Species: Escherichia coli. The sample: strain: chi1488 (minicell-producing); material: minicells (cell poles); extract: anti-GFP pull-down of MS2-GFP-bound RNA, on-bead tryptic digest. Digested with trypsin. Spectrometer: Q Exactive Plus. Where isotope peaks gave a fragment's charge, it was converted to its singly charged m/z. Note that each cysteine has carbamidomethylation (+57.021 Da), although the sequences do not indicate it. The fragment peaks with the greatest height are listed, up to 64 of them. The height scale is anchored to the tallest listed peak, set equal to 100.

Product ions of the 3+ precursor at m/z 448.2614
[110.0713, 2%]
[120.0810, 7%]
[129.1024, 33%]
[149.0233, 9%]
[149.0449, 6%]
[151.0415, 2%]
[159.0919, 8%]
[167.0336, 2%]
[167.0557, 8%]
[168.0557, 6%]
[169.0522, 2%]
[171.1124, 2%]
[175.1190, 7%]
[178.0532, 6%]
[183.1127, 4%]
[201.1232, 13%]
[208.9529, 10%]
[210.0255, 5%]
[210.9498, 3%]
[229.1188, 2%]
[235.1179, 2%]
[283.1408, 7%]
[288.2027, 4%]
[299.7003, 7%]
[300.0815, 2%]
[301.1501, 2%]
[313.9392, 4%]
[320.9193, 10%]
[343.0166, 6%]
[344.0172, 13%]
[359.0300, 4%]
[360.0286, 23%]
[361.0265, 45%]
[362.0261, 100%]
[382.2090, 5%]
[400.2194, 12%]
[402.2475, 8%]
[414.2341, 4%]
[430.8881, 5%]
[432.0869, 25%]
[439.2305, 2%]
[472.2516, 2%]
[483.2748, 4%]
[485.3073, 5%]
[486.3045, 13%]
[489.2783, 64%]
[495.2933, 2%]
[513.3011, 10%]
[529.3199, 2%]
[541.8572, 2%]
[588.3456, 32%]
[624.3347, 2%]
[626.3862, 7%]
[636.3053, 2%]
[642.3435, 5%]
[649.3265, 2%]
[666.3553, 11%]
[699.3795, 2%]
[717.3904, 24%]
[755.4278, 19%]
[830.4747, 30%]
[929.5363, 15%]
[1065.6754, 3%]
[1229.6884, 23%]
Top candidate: LGDKVLEVSNLR
Est. probability: 99%
Next best: none close
Modified residues: none
Precursor mass error: +0.6 ppm
Matched intensity: 39%
Source protein: Energy-dependent translational throttle protein EttA (ettA, P0A9W4)
Position in protein: 319-330
Species: Escherichia coli
Precursor neutral mass: 1341.762 Da
Ion assignments:
171.1124 b(2)
175.1190 y(1)
288.2027 y(2)
301.1501 GDK internal
400.2194 GDKV internal
402.2475 y(3)
414.2341 b(4)
472.2516 y(4)-NH3
485.3073 a(5)
489.2783 y(4)
495.2933 b(5)-H2O
513.3011 b(5)
529.3199 y(9)(2+)
588.3456 y(5)
626.3862 b(6)
699.3795 y(6)-H2O
717.3904 y(6)
755.4278 b(7)
830.4747 y(7)
929.5363 y(8)
1229.6884 y(11)